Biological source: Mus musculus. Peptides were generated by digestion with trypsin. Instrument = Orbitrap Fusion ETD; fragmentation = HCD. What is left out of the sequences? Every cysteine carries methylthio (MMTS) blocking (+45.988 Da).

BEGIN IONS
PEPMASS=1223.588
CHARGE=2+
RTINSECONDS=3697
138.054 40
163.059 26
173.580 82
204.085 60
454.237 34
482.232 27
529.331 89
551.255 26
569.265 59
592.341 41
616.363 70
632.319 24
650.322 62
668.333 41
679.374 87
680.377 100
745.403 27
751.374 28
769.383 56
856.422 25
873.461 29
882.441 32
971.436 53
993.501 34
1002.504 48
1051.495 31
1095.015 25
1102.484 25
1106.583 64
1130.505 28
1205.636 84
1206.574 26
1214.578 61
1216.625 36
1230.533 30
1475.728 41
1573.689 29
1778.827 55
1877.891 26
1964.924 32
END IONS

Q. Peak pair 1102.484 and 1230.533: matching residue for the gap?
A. The gap is 128.049, which matches glutamine (Q), residue mass 128.059.

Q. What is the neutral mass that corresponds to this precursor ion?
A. (m/z − 1.00728) × 2 = 2445.161 Da.

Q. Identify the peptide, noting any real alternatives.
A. SGISHSVTSDMQTIEQESPTLAK
Confidence: firm, 99%

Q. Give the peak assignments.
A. y5 at 529.331 | y6 at 616.363 | y7 at 745.403 | y8 at 873.461 | y9 at 1002.504 | y11 at 1216.625 | y13 at 1475.728 | y16 at 1778.827 | y17 at 1877.891 | y18 at 1964.924 | y19^2 at 1051.495 | y20^2 at 1095.015 | b5 at 482.232 | b6 at 569.265 | b7 at 668.333 | b8 at 769.383 | b10 at 971.436 | b11 at 1102.484 | b12 at 1230.533 | b15 at 1573.689 | b6-H2O at 551.255 | b7-H2O at 650.322 | b8-H2O at 751.374 | a5 at 454.237 | p-H2O^2 at 1214.578

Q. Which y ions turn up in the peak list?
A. y5, y6, y7, y8, y9, y11, y13, y16, y17, y18, y19 and y20.

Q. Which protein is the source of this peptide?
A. ADP-ribosylation factor GTPase-activating protein 3 (Arfgap3, Q9D8S3), residues 314 to 336.

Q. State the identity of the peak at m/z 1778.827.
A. Ion y16 is the peak at m/z 1778.827: the last 16 residues (TSDMQTIEQESPTLAK), charge 1+.